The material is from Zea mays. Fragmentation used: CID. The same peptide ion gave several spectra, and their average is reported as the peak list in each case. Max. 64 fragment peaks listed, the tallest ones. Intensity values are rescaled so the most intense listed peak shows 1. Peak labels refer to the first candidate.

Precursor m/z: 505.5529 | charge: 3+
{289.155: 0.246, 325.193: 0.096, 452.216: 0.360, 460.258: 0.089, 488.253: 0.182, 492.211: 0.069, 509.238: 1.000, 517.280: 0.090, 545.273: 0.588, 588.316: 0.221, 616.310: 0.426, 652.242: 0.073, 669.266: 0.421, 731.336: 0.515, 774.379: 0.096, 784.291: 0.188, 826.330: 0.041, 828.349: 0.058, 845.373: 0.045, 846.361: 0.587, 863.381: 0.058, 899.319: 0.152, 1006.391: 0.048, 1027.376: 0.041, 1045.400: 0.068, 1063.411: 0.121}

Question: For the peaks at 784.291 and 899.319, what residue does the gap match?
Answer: They sit 115.028 apart, and that matches aspartate (D) (residue mass 115.027).

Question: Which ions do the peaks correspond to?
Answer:
  289.155 y3 +GGR
  452.216 y4 +Y
  509.238 y5 +G
  669.266 y6 +C[+57.0215]
  784.291 y7 +D
  899.319 y8 +D
  1027.376 y10 +GA
  325.193 b3 +RPA
  488.253 b4 +Y
  545.273 b5 +G
  616.310 b6 +A
  731.336 b7 +D
  846.361 b8 +D
  1006.391 b9 +C[+57.0215]
  1063.411 b10 +G
  492.211 y5-NH3
  652.242 y6-NH3
  828.349 b8-H2O
  1045.400 b10-H2O
  460.258 a4
  517.280 a5
  588.316 a6

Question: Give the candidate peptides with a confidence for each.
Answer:
1. RPAYGADDC[+57.0215]GYGGR | confident

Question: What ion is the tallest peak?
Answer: That peak, m/z 509.238, is y5: the last 5 residues (GYGGR), charge 1+.